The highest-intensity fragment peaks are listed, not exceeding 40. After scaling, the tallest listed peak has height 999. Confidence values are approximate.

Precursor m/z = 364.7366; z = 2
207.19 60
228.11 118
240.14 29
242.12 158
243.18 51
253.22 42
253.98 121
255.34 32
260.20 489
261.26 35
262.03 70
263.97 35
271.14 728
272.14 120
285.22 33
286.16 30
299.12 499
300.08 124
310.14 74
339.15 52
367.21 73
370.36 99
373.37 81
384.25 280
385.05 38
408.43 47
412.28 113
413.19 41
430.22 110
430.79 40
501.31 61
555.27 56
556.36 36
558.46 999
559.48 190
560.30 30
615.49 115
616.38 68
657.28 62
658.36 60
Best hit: AVGAGLLK
Estimated probability: 0.98
Modified residues: none
Elemental formula: C33H61N9O9
Precursor error: -0.8 ppm
Share of listed intensity explained: 51%
Bonds covered: 5 of 7
Neutral mass: 727.459 Da
Cleavage: one end was not made by the enzyme
Order not fixed by the main ion series: A1-V2, L7-K8
Matched peaks:
207.19 60 ?
228.11 118 b3
240.14 29 ?
242.12 158 y2-H2O
243.18 51 ?
253.22 42 ?
253.98 121 ?
255.34 32 ?
260.20 489 y2
261.26 35 ?
262.03 70 ?
263.97 35 ?
271.14 728 ?
272.14 120 ?
285.22 33 ?
286.16 30 ?
299.12 499 b4
300.08 124 ?
310.14 74 ?
339.15 52 ?
367.21 73 ?
370.36 99 ?
373.37 81 y3
384.25 280 ?
385.05 38 ?
408.43 47 ?
412.28 113 y4-H2O
413.19 41 ?
430.22 110 y4
430.79 40 ?
501.31 61 y5
555.27 56 ?
556.36 36 ?
558.46 999 y6
559.48 190 y6 isotope
560.30 30 ?
615.49 115 ?
616.38 68 ?
657.28 62 ?
658.36 60 ?

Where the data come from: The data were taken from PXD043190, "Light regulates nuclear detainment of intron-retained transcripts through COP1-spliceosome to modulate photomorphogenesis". Species of origin: Arabidopsis thaliana. The sample: genotype: DCS5 overexpression (YFP tag); treatment: immunoprecipitation bait DCS5 (YFP tag). Cleavage enzyme: trypsin. Which instrument and fragmentation? Orbitrap Fusion and HCD. Expect fragment mass errors of up to 0.5 m/z.